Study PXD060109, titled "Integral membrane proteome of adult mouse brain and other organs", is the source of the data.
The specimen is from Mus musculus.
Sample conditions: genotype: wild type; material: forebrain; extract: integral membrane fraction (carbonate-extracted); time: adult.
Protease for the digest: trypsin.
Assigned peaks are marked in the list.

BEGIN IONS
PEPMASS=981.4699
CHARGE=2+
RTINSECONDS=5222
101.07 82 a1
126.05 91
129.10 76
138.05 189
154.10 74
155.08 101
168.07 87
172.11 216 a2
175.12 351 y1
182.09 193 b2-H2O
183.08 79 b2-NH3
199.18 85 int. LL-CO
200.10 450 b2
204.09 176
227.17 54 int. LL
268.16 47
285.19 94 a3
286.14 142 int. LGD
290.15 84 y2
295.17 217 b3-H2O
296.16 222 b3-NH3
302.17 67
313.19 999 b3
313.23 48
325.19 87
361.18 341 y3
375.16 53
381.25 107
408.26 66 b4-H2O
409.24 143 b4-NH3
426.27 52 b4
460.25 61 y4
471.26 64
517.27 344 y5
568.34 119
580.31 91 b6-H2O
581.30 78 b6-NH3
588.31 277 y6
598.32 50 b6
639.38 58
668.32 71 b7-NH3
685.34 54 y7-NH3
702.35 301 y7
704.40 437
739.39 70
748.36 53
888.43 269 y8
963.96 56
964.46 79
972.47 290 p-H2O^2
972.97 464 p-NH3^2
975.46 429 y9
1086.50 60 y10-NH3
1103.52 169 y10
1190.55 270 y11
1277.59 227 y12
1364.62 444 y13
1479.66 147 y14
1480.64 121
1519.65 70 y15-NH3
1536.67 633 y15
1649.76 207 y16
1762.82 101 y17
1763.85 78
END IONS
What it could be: {"QALLGDSSSQSWNAGVADR": "secure, 99%"}
Elemental formula: C81H128N26O31
Precursor mass error: +0.7 ppm
Share of listed intensity explained: 79%
Cleavages seen: 17 of 18
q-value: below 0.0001
Protein: Syntaxin-6 (Stx6, Q9JKK1)
Position in protein: 121-139
Taxon: Mus musculus
Observed mass: 1960.925 Da